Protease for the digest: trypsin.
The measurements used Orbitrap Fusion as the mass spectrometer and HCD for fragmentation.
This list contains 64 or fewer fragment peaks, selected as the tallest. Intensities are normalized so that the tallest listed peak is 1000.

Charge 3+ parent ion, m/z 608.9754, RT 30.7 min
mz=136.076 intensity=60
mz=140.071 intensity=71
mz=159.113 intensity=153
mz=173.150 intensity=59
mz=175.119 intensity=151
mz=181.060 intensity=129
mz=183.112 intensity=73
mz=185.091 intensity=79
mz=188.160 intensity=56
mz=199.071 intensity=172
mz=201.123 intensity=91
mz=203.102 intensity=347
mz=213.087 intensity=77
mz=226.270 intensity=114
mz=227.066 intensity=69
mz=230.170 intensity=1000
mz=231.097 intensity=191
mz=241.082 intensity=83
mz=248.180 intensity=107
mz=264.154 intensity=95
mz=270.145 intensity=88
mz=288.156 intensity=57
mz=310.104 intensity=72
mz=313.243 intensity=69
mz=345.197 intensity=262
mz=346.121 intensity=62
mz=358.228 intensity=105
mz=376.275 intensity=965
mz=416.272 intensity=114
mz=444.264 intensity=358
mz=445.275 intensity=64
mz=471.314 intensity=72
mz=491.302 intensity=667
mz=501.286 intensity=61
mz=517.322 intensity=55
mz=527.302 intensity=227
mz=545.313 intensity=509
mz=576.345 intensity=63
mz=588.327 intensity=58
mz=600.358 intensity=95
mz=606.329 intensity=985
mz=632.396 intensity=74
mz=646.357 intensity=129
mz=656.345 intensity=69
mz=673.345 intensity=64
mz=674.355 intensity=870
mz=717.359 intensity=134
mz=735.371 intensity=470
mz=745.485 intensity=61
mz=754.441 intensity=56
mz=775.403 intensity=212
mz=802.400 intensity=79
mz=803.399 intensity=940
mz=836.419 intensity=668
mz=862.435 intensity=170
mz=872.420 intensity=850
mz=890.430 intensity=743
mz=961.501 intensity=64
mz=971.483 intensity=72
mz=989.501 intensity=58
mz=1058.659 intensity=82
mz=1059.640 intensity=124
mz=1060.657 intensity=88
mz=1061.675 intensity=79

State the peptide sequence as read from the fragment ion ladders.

The 3+ precursor at m/z 608.9754 corresponds to a neutral mass of 1823.904 Da.

Series: y; read from: C-terminus; start: water plus a proton (19.018):
y1 376.275: +357.257 = K(+229.16)
y2 491.302: +115.027 = D
y3 606.329: +115.027 = D
y4 735.371: +129.042 = E
y5 836.419: +101.048 = T
Subtracting the last y ion from MH+: 988.49 = a stretch of undetermined residues

b series (read from the N-terminus; start 1.007, a proton):
b1 345.197: +344.190 = D with the terminal +229.16
b2 444.264: +99.067 = V
b3 545.313: +101.049 = T
b4 674.355: +129.042 = E
b5 803.399: +129.044 = E
b6 890.430: +87.031 = S
b7 989.501: +99.071 = V

The matched peptide reads [+229.1629]-DVTEESVTEDDK[+229.1629] and has a calculated mass of 1823.904 Da.

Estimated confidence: 99%
Ions assigned: [(183.112, "VT-H2O internal"), (201.123, "VT internal"), (203.102, "TE-CO internal"), (213.087, "TE-H2O internal"), (230.170, "whole tag"), (231.097, "TE internal"), (270.145, "SVT-H2O internal"), (288.156, "SVT internal"), (345.197, "b(1)"), (346.121, "EES internal"), (376.275, "y(1)"), (416.272, "a(2)"), (444.264, "b(2)"), (491.302, "y(2)"), (517.322, "a(3)"), (527.302, "b(3)-H2O"), (545.313, "b(3)"), (606.329, "y(3)"), (646.357, "a(4)"), (656.345, "b(4)-H2O"), (674.355, "b(4)"), (717.359, "y(4)-H2O"), (735.371, "y(4)"), (775.403, "a(5)"), (803.399, "b(5)"), (836.419, "y(5)"), (862.435, "a(6)"), (872.420, "b(6)-H2O"), (890.430, "b(6)"), (961.501, "a(7)"), (971.483, "b(7)-H2O"), (989.501, "b(7)")]